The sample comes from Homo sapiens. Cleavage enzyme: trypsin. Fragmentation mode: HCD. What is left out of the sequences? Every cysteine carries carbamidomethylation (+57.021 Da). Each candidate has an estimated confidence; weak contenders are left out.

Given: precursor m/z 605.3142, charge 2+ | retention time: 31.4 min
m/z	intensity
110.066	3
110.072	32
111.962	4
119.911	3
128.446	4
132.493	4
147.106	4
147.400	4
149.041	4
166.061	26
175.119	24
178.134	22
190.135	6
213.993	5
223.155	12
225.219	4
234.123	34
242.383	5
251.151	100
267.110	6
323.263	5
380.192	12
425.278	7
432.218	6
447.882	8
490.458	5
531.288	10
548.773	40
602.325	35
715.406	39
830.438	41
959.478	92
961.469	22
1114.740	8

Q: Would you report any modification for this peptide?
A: Yes. To be listed: deamidation on Q3.

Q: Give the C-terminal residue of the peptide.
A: R (arginine).

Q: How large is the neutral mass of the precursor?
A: Multiplying (m/z − 1.00728) by 2 gives a neutral mass of 1208.614 Da.

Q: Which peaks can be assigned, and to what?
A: y1 = 175.119, y3 = 432.218, y4 = 531.288, y5 = 602.325, y6 = 715.406, y7 = 830.438, y8 = 959.478, y9++ = 548.773, b2 = 251.151, b3 = 380.192, a2 = 223.155, int(HQ[Deamidated]) = 267.110, H immonium = 110.072

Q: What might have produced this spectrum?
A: LHQ[Deamidated]DLAVQER
ID confidence: high, 99%
Not ruled out: none in contention

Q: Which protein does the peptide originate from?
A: Ras association domain-containing protein 7 (RASSF7, Q02833), residues 241 to 250.

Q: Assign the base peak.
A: The peak at m/z 251.151 is assigned to b2, which represents the first 2 residues (LH), charge 1+.

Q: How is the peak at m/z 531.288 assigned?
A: What appears at m/z 531.288 is y4, namely the last 4 residues (VQER), charge 1+.